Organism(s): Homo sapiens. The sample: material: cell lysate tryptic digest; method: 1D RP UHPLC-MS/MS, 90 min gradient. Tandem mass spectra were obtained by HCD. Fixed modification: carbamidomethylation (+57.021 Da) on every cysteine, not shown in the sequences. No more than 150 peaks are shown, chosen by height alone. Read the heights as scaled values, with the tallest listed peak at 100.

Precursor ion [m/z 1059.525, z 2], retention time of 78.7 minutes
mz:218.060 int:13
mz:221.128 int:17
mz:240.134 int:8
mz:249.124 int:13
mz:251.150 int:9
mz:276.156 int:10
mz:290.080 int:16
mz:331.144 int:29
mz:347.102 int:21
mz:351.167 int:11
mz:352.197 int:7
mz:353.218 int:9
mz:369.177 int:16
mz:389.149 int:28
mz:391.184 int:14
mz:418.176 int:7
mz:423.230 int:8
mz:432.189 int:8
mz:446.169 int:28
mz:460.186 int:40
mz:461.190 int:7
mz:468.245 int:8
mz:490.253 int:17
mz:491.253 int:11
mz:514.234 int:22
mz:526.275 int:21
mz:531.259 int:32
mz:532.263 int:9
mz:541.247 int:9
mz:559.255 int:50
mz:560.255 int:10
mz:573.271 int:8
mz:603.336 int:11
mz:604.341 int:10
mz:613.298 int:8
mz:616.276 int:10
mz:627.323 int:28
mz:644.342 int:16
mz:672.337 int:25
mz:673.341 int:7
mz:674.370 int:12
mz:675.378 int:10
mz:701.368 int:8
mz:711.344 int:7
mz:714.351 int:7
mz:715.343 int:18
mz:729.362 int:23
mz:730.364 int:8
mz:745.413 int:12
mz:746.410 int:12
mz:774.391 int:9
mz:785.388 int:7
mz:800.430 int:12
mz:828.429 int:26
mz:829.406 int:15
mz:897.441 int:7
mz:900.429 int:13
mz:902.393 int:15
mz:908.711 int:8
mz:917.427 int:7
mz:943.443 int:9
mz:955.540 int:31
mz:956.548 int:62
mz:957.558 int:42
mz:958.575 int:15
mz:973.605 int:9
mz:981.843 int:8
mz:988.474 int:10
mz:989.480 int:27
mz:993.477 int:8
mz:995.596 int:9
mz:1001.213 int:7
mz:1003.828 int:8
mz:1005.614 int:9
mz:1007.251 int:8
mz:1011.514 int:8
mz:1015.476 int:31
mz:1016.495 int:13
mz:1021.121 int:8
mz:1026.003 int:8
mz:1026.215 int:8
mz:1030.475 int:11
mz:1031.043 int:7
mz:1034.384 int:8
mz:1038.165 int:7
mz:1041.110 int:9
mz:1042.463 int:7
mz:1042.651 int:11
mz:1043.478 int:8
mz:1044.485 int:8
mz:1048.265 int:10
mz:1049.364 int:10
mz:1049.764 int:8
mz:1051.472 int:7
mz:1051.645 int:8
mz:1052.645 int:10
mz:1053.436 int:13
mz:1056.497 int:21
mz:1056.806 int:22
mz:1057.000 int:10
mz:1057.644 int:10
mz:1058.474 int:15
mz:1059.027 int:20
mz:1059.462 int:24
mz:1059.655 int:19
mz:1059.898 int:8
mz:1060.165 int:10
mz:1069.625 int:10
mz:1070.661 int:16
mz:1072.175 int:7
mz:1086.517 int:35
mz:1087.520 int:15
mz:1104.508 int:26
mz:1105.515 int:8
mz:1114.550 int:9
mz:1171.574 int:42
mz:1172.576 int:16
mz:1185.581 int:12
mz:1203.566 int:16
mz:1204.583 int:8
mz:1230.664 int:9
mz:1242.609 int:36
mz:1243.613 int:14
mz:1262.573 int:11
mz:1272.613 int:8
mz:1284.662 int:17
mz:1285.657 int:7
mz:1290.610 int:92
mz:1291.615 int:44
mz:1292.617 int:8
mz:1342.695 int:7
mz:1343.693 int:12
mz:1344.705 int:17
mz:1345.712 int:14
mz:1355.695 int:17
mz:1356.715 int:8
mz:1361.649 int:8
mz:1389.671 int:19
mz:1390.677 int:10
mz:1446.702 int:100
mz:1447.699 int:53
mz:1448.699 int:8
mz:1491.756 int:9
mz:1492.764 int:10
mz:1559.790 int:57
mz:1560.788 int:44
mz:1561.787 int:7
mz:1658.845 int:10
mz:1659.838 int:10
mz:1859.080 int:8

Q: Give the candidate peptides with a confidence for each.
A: LGCEVLGVSVDSQFTHLAW
Certainty: 0.99

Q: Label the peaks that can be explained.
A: b3 331.144, int GCE 347.102, int THL 352.197, int CEV 389.149, a4 432.189, int GCEV 446.169, b4 460.186, b4+i 461.190, y4 526.275, a5 531.259, a5+i 532.263, b5-H2O 541.247, b5 559.255, b5+i 560.255, y5 627.323, a6 644.342, b6 672.337, b6+i 673.341, a7 701.368, b7-H2O 711.344, y13-NH3(2+) 715.343, b7 729.362, b7+i 730.364, y6 774.391, a8 800.430, b8 828.429, b9-H2O 897.441, y8 989.480, y9-H2O 1086.517, y9-H2O+i 1087.520, y9 1104.508, y9+i 1105.515, y10-H2O 1185.581, y10 1203.566, y11-H2O 1272.613, y11 1290.610, y11+i 1291.615, y11+2i 1292.617, y12 1389.671, y12+i 1390.677, y13 1446.702, y13+i 1447.699, y13+2i 1448.699, y14 1559.790, y14+i 1560.788, y14+2i 1561.787, y15 1658.845, y15+i 1659.838

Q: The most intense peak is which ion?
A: mz=1446.702; ion=y13; description=the last 13 residues (GVSVDSQFTHLAW), charge 1+

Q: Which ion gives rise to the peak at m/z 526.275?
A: The peak at m/z 526.275 is assigned to y4, which represents the last 4 residues (HLAW), charge 1+.

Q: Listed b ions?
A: b3, b4, b5, b6, b7 and b8.

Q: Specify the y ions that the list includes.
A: y4, y5, y6, y8, y9, y10, y11, y12, y13, y14 and y15.